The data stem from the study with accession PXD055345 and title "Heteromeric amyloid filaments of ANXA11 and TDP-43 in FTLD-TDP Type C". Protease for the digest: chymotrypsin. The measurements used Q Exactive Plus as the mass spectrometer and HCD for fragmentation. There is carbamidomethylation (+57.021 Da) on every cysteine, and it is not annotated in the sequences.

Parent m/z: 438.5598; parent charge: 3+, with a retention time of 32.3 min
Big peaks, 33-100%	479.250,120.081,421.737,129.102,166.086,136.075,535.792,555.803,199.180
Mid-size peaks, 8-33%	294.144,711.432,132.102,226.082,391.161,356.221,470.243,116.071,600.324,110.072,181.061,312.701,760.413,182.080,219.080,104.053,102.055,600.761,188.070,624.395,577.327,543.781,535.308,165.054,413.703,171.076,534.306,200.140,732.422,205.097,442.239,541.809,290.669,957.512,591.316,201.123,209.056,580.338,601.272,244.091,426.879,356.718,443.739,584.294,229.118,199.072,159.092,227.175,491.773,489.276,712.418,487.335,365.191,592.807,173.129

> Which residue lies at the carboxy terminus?
Leucine or isoleucine [L/I].

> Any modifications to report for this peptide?
Nope.

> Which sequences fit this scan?
ENLDMSHRAKL (confidence 0.99)

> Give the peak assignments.
a1: 102.06
M immonium: 104.05
H immonium: 110.07
y1: 132.10
b2-H2O: 226.08
b2: 244.09
y5++: 312.70
y6++: 356.22
y7++: 421.74
y8-H2O++: 470.24
y8++: 479.25
y4: 487.34
y9++: 535.79
y5: 624.40
y6: 711.43

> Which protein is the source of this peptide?
RNA-binding protein 15 (RBM15, Q96T37), residues 422 to 432.

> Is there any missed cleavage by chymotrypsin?
Missed cleavage count: 1; located after L3.

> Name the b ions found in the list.
b2.

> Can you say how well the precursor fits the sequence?
The m/z calculates to 438.5592, so the error is +1.4 ppm.